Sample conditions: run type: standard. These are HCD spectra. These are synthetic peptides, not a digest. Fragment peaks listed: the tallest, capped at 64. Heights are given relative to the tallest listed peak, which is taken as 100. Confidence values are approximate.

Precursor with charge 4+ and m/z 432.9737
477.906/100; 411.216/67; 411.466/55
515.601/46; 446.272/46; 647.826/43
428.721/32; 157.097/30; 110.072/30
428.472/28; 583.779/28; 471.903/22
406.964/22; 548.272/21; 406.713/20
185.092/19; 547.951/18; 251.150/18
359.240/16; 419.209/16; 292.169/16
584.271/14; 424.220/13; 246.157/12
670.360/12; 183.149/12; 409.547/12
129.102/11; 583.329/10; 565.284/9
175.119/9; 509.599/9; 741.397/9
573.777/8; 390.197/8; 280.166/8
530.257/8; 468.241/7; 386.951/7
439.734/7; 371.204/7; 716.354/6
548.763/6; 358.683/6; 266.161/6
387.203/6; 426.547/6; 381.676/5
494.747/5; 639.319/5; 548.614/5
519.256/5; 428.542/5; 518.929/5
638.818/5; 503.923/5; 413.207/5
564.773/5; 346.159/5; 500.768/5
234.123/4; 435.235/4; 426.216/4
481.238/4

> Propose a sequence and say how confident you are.
SPLHKAC[+57.0215]GHASHSLAR (99%)

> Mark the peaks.
ion	m/z
y1	175.12
y2	246.16
y3	359.24
y4	446.27
y5	583.33
y5²⁺	292.17
y6	670.36
y7	741.40
y7²⁺	371.20
y8²⁺	439.73
y9²⁺	468.24
y11²⁺	583.78
y12²⁺	647.83
y13²⁺	716.35
y13³⁺	477.91
y13⁴⁺	358.68
y14³⁺	515.60
y14⁴⁺	386.95
y15³⁺	547.95
y15⁴⁺	411.22
b2	185.09
b4	435.24
b8²⁺	426.22
b9²⁺	494.75
b10²⁺	530.26
b11²⁺	573.78
b12³⁺	428.54
b15³⁺	518.93
y12-H2O²⁺	638.82
y12-NH3²⁺	639.32
b3-H2O	280.17
b11-H2O²⁺	564.77
a2	157.10
precursor-H2O⁴⁺	428.47
precursor-NH3⁴⁺	428.72
int(LH)	251.15
int(HK)	266.16
imm. H	110.07
y14⁴⁺ isotope	387.20
y15⁴⁺ isotope	411.47